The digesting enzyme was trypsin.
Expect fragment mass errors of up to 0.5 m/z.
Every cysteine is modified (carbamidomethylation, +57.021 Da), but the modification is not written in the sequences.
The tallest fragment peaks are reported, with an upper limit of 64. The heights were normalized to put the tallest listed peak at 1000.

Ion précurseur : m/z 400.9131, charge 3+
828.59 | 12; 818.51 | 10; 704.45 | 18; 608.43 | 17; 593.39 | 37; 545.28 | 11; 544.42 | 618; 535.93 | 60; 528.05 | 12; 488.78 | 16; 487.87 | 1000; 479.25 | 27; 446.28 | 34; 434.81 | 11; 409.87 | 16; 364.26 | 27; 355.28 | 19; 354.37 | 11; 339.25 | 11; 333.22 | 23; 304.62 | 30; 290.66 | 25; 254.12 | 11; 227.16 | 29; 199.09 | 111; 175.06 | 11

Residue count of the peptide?
Residue count: 9.

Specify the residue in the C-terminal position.
K, that is, lysine.

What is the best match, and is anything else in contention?
LIRPQFLWK
Estimated confidence: 99%

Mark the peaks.
333.22 y2 +WK
446.28 y3 +L
593.39 y4 +F
818.51 y6 +PQ
487.87 y7^2 +R
544.42 y8^2 +I
227.16 b2 +LI
608.43 b5 +RPQ
304.62 b5^2
199.09 a2

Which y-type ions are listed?
y2, y3, y4, y6, y7 and y8.

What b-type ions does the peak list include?
b2 and b5.

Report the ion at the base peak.
m/z 487.87 corresponds to y7^2, i.e. the last 7 residues (RPQFLWK), charge 2+.

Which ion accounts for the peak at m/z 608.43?
The signal at m/z 608.43 is annotated b5: the first 5 residues (LIRPQ), charge 1+.